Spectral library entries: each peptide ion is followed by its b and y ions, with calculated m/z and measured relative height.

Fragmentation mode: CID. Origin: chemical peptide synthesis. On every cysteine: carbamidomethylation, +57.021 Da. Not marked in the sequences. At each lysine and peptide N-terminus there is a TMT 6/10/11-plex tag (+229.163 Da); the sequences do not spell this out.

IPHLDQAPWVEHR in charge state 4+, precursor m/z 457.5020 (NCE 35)
156.593 3 y2²⁺
175.119 5 y1
221.114 2 y3²⁺
270.648 12 y4²⁺
275.145 11 y6³⁺
289.187 23 b3²⁺
312.178 26 y2
343.254 8 b1
345.729 5 b4²⁺
403.242 16 b5²⁺
412.214 24 y6²⁺
417.547 5 y10³⁺
440.307 6 b2
441.220 70 y3
447.733 1 y7²⁺
467.271 32 b6²⁺
495.585 1 y12³⁺
502.790 100 b7²⁺
511.762 3 y8²⁺
540.289 45 y4
551.316 23 b8²⁺
569.275 10 y9²⁺
577.366 10 b3
644.356 48 b9²⁺
693.890 12 b10²⁺
726.368 9 y5
758.411 4 b11²⁺
805.477 2 b5
823.421 7 y6
1004.573 3 b7

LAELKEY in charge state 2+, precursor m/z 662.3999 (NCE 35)
343.254 27 b1
414.291 16 b2
507.342 37 b5²⁺
543.334 42 b3
571.863 100 b6²⁺
656.418 6 b4
668.382 11 y3
781.466 34 y4
910.508 21 y5
981.545 58 y6

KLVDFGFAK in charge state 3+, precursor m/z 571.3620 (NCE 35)
294.218 5 b1²⁺
350.760 11 b2²⁺
376.276 21 y1
399.739 2 y5²⁺
400.294 14 b3²⁺
447.313 11 y2
457.807 100 b4²⁺
506.787 9 y7²⁺
531.342 15 b5²⁺
559.852 18 b6²⁺
563.329 2 y8²⁺
587.428 3 b1
594.381 6 y3
633.387 13 b7²⁺
651.403 11 y4
668.905 10 b8²⁺
700.512 3 b2
798.471 35 y5
799.581 15 b3
913.498 13 y6
914.608 9 b4
1012.567 2 y7
1125.651 1 y8

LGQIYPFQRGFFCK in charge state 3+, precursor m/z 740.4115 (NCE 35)
343.254 17 b1
376.276 22 y1
400.276 11 b2
522.287 6 y6²⁺
528.334 33 b3
536.306 17 y2
586.316 6 y7²⁺
641.418 44 b4
659.850 6 y8²⁺
666.885 28 b9²⁺
683.375 28 y3
695.396 11 b10²⁺
708.376 39 y9²⁺
789.908 50 y10²⁺
804.482 56 b5
830.443 11 y4
842.464 6 b12²⁺
846.450 28 y11²⁺
887.465 44 y5
901.534 6 b6
910.479 11 y12²⁺
922.479 6 b13²⁺
938.990 100 y13²⁺
1048.603 11 b7
1415.745 6 y9

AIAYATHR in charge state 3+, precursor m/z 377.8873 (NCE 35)
156.593 4 y2²⁺
175.119 7 y1
207.116 14 y3²⁺
242.635 20 y4²⁺
301.207 2 b1
312.178 18 y2
359.685 9 y6²⁺
413.226 62 y3
414.291 32 b2
416.227 1 y7²⁺
479.271 5 b7²⁺
484.263 54 y4
485.328 100 b3
647.326 10 y5
648.392 39 b4
718.363 1 y6
719.429 8 b5
820.477 1 b6

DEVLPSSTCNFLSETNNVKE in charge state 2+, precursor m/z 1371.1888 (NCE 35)
474.240 41 b2
505.318 20 y2
573.308 63 b3
604.387 22 y3
686.392 100 b4
718.430 24 y4
783.445 4 b5
832.473 11 y5
842.414 2 y12²⁺
870.477 9 b6
933.520 28 y6
957.509 7 b7
1028.496 13 y16²⁺
1058.557 7 b8
1062.563 13 y7
1085.038 2 y17²⁺
1134.573 2 y18²⁺
1149.595 43 y8
1199.094 4 y19²⁺
1218.587 4 b9
1262.679 24 y9
1297.662 52 b19²⁺
1332.630 11 b10
1409.747 9 y10
1479.699 13 b11
1523.790 9 y11
1592.783 15 b12
1679.815 7 b13
1683.821 7 y12
1784.869 9 y13
1808.857 9 b14
1871.901 7 y14
1909.905 11 b15
1958.933 4 y15

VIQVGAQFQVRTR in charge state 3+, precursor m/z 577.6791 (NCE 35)
175.119 17 y1
266.172 7 y4²⁺
276.167 20 y2
329.239 33 b1
330.201 10 y5²⁺
403.735 27 y6²⁺
432.268 17 y3
442.323 37 b2
467.764 20 y7²⁺
503.283 13 y8²⁺
531.336 23 y4
570.381 100 b3
581.328 3 y10²⁺
645.357 23 y11²⁺
659.395 13 y5
669.450 50 b4
701.899 80 y12²⁺
726.471 63 b5
728.435 60 b11²⁺
778.959 57 b12²⁺
797.508 47 b6
806.463 13 y6
925.567 37 b7
934.522 3 y7
1072.635 7 b8

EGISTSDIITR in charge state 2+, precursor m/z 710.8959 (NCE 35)
276.167 1 y2
359.213 9 b1
389.251 2 y3
416.234 9 b2
502.335 79 y4
503.282 8 y9²⁺
529.318 14 b3
616.350 7 b4
617.362 3 y5
704.394 2 y6
717.398 2 b5
804.430 2 b6
805.441 4 y7
892.473 19 y8
919.457 100 b7
1005.557 4 y9
1032.541 18 b8
1062.579 22 y10
1145.625 13 b9
1246.673 6 b10

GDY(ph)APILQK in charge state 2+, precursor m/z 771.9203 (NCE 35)
287.192 7 b1
376.276 39 y1
402.219 46 b2
504.334 46 y2
571.315 2 y7²⁺
617.418 100 y3
645.248 23 b3
716.285 63 b4
730.502 24 y4
813.338 7 b5
827.555 88 y5
898.592 45 y6
926.422 76 b6
1039.506 51 b7
1141.622 51 y7
1167.565 39 b8
1256.649 7 y8